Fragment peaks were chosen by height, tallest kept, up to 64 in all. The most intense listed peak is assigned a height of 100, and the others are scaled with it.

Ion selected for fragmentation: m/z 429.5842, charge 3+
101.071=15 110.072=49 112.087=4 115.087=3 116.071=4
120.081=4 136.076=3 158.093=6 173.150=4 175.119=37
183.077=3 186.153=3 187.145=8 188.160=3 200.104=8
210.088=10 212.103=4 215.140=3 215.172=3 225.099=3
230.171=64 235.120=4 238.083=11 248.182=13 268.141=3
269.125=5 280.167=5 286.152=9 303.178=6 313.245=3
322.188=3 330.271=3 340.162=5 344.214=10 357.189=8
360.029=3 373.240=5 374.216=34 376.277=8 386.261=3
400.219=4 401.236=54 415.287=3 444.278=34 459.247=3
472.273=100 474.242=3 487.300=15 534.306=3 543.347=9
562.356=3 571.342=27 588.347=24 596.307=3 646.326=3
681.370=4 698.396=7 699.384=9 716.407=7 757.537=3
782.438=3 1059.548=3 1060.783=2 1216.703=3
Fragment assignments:
y1 +R: 175.119
y2 +Q: 303.178
y3 +A: 374.216
y4 +I: 487.300
y5 +T: 588.347
y6 +Q: 716.407
b1 +(tmt)-N: 344.214
b2 +G: 401.236
b3 +A: 472.273
b4 +V: 571.342
y1-17: 158.093
y2-17: 286.152
y3-17: 357.189
y6-18: 698.396
y6-17: 699.384
b6-18: 782.438
a2: 373.240
a3: 444.278
a4: 543.347
internal-TI-28: 187.145
internal-AQ: 200.104
internal-TI: 215.140
internal-AVQT: 400.219
Imm-Q: 101.071
Imm-R-17: 112.087
cleaved tag: 230.171
Best match: (tmt)-NGAVQTIAQR 99%
Modifications: a TMT 6/10/11-plex tag on the N-terminus | Precursor error: +0.2 ppm | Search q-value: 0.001 | Protein: Small ribosomal subunit protein uS5m (MRPS5, P82675) | Protein positions: 151-160 | Observed mass: 1285.731 Da

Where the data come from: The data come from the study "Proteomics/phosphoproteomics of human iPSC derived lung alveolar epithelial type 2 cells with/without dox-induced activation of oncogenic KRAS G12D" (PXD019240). Sampled organism(s): Homo sapiens. Sample details: strain: iPSC line with NKX2-1 GFP and SFTPC tdTomato reporters; material: iPSC-derived alveolar epithelial type 2 cells; genotype: doxycycline-inducible KRAS G12D in AAVS1; extract: whole proteome; tmt mix: doxycycline vs vehicle. Digestion: trypsin. Data acquired on Q Exactive HF-X. Multiply charged fragments may be listed at their singly charged m/z, since the data were charge-deconvoluted.